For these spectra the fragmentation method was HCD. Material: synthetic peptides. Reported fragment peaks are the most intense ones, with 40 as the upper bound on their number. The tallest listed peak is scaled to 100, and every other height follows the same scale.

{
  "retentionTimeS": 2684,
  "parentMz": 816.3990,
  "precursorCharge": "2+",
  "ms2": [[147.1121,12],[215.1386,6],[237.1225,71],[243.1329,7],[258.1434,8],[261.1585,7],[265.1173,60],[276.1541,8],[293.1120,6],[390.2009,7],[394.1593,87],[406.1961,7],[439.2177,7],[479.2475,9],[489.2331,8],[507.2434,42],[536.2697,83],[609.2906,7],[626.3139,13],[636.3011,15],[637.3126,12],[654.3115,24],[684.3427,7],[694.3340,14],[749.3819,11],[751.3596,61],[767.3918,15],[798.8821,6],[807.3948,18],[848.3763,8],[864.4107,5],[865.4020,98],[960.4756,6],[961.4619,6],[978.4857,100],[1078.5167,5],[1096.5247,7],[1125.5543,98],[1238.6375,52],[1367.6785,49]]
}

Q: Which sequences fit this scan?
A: TYELFLNGGTPYEK [secure, 99%]

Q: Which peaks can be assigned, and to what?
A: 147.1121 [y1] | 215.1386 [internal-EL-CO] | 237.1225 [a2] | 243.1329 [internal-EL] | 258.1434 [y2-H2O] | 261.1585 [internal-LF] | 265.1173 [b2] | 276.1541 [y2] | 293.1120 [internal-YE] | 390.2009 [internal-ELF] | 394.1593 [b3] | 406.1961 [internal-YEL] | 439.2177 [y3] | 479.2475 [a4] | 489.2331 [b4-H2O] | 507.2434 [b4] | 536.2697 [y4] | 626.3139 [a5] | 636.3011 [b5-H2O] | 637.3126 [y5] | 654.3115 [b5] | 684.3427 [y12 2+] | 694.3340 [y6] | 749.3819 [b6-H2O] | 751.3596 [y7] | 767.3918 [b6] | 807.3948 [precursor-H2O 2+] | 848.3763 [y8-NH3] | 864.4107 [b7-NH3] | 865.4020 [y8] | 960.4756 [y9-H2O] | 961.4619 [y9-NH3] | 978.4857 [y9] | 1078.5167 [b10-H2O] | 1096.5247 [b10] | 1125.5543 [y10] | 1238.6375 [y11] | 1367.6785 [y12]

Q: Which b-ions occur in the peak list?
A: b2, b3, b4, b5, b6 and b10.

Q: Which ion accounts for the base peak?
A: The identity of the m/z 978.4857 peak is y9: the last 9 residues (LNGGTPYEK), charge 1+.

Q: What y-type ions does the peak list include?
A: y1, y2, y3, y4, y5, y6, y7, y8, y9, y10, y11 and y12.

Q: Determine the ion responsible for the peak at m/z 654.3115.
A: Identity of m/z 654.3115: b5 - the first 5 residues (TYELF), charge 1+.